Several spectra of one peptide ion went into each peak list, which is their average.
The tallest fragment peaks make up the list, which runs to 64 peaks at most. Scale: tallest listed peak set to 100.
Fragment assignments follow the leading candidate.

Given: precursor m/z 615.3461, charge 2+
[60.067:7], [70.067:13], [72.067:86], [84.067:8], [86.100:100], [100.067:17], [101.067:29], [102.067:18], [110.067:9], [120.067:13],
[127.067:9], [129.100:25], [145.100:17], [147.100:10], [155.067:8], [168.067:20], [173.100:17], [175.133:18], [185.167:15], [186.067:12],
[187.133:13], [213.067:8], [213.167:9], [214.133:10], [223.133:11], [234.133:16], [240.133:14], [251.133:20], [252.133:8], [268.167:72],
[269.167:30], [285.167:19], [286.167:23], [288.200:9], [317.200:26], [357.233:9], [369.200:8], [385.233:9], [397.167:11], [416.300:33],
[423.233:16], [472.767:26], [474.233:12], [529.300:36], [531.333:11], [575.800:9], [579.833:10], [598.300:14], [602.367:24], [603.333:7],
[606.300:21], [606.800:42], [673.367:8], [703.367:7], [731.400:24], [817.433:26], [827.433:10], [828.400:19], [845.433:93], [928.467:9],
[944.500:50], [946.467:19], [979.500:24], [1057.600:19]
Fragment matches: 288.200 is y2 +LR | 416.300 is y3 +K | 531.333 is y4 +D | 602.367 is y5 +A | 731.400 is y6 +E | 845.433 is y7 +N | 423.233 is y7++ | 944.500 is y8 +V | 472.767 is y8++ | 1057.600 is y9 +L | 529.300 is y9++ | 579.833 is y10++ +T | 286.167 is b3 +ATL | 385.233 is b4 +V | 827.433 is y7-H2O | 828.400 is y7-NH3 | 268.167 is b3-H2O | 145.100 is a2 | 269.167 is b3-H2O isotope
Assignment: ATLVNEADKLR
Probability: 99%
Monoisotopic mass: 1228.6776 Da
Stretches of unproven order: L10-R11

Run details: Taxonomy: Rattus norvegicus. Fragmentation type: CID.